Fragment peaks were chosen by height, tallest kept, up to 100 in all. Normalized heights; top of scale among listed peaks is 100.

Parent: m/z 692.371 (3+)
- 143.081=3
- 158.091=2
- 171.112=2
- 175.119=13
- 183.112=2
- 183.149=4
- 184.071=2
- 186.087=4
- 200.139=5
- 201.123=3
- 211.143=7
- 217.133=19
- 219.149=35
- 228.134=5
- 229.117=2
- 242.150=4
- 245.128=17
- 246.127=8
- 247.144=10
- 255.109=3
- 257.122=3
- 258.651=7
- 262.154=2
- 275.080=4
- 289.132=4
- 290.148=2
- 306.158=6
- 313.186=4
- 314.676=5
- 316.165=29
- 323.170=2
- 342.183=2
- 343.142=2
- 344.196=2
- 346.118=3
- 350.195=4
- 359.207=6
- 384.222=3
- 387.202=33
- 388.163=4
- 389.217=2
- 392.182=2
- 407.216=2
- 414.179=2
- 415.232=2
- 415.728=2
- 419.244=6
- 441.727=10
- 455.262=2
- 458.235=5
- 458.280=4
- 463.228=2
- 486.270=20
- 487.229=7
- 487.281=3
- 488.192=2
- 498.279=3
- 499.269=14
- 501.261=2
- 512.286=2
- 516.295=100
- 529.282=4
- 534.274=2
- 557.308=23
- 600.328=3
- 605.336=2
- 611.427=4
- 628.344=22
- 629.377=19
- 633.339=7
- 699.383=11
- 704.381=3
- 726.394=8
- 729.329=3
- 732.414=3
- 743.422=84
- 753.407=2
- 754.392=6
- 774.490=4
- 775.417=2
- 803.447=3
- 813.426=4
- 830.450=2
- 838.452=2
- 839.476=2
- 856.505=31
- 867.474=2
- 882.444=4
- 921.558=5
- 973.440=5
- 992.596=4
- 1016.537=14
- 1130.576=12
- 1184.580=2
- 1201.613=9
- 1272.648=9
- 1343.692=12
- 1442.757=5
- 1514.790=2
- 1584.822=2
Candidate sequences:
1. FVPFAAVAAANC(+57.02)INIPLMR	confident, 99%
Mods: carbamidomethylation on C12 | Calculated mass: 2074.0856 Da | Backbone bonds with an ion: 16 of 18 | Neutral mass: 2074.091 Da
Annotation: 516.295 [y4]; 743.422 [y6]; 219.149 [a2]; 387.202 [internal PFAA]; 856.505 [y7]; 316.165 [internal PFA]; 557.308 [internal PFAAVA]; 486.270 [internal PFAAV]; 629.377 [y5]; 217.133 [internal PF-CO]; 245.128 [internal PF]; 1016.537 [y8]; 499.269 [y4-NH3]; 175.119 [y1]; 1343.692 [y12]; 1130.576 [y9]; 247.144 [b2]; 1272.648 [y11]; 1201.613 [y10]; 726.394 [y6-NH3]; 633.339 [b6]; 258.651 [y4^2]; 211.143 [internal IP]; 306.158 [y2]; 419.244 [y3]; 200.139 [internal IN-CO]; 228.134 [internal IN]; 1442.757 [y13]; 186.087 [internal AN]; 388.163 [internal NC(+57.02)I]; 313.186 [internal AAVA]; 289.132 [y2-NH3]; 275.080 [internal NC(+57.02)]; 242.150 [internal AAV]; 183.149 [internal IP-CO]; 732.414 [b7]; 346.118 [internal ANC(+57.02)]; 143.081 [internal AA]; 257.122 [internal AAN]; 803.447 [b8]; 1584.822 [y15]; 290.148 [internal FAA]; 415.232 [internal VPFA]; 344.196 [b3]; 342.183 [internal PLM]; 171.112 [internal AV]; 1184.580 [y10-NH3]; 839.476 [y7-NH3]; 389.217 [internal FAAV]; 158.091 [y1-NH3]

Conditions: The sample was prepared from Mus musculus. Conditions of this sample: genotype: wild type. The proteins were cleaved with trypsin. The instrument in this experiment was Q Exactive Plus; ions were fragmented by HCD.